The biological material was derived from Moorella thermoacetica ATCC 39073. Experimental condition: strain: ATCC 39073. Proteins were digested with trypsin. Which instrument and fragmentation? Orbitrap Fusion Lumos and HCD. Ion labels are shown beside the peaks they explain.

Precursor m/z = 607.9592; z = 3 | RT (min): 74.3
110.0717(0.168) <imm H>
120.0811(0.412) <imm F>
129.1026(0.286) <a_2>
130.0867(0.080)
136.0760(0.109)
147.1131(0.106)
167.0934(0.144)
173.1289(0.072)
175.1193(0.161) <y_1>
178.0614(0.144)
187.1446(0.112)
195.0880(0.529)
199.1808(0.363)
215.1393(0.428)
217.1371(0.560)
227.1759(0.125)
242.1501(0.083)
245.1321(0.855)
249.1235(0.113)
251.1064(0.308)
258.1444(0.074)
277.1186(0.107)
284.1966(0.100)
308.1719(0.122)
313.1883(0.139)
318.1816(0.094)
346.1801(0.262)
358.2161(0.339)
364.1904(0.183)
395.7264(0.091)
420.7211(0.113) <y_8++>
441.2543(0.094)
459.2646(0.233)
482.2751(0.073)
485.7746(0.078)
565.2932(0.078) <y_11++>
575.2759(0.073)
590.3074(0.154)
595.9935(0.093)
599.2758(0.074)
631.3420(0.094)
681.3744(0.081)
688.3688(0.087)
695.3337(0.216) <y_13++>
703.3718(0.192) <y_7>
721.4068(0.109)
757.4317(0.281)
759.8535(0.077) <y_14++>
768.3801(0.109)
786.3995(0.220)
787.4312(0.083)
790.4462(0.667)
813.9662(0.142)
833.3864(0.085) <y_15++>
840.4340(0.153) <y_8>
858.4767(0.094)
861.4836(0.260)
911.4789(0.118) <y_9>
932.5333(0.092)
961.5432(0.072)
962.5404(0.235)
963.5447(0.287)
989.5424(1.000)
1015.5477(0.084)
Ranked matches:
1. GVFEMEAFAHGTEAVAR | 95%
PTMs: none | Elemental formula: C80H120N22O25S | Precursor error: +2.3 ppm | Backbone bonds with an ion: 8 of 16 | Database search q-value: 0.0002 | Measured neutral mass: 1820.856 Da | Termini: one end was not made by the enzyme | Residues whose order the peaks leave open: G1-V2, M5-E6, A7-F8, G11-A16